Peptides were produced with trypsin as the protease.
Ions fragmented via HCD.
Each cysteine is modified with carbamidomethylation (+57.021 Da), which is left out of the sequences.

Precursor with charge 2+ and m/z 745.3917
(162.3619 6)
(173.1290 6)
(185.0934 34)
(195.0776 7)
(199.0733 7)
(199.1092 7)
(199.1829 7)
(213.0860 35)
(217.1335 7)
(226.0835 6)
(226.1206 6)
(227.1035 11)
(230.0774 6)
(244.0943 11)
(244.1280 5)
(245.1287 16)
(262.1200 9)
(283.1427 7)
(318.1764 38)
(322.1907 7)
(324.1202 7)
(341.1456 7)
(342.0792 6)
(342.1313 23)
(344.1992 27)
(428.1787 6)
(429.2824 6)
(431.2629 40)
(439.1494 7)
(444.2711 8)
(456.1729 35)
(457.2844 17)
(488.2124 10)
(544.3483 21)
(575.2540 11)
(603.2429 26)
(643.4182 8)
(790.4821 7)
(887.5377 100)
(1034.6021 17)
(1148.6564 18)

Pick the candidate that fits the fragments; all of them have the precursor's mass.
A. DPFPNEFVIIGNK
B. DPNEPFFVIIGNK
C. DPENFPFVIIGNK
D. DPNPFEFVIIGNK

(C)
How many b and y ions match? 6 for A, 8 for B, 13 for C and 6 for D.

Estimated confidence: 0.99
Fragment assignments:
185.09,a2
195.08,b2-H2O
199.11,PE-CO internal
213.09,b2
217.13,FP-CO internal
226.08,EN-H2O internal
227.10,PE internal
244.09,EN internal
244.13,y2-NH3
245.13,FP internal
262.12,NF internal
318.18,y3
324.12,b3-H2O
341.15,PEN internal
342.13,b3
344.20,PFV internal
428.18,a4
431.26,y4
439.15,b4-NH3
444.27,y8^2
456.17,b4
457.28,PFVI internal
488.21,PENF internal
544.35,y5
603.24,b5
643.42,y6
790.48,y7
887.54,y8
1034.60,y9
1148.66,y10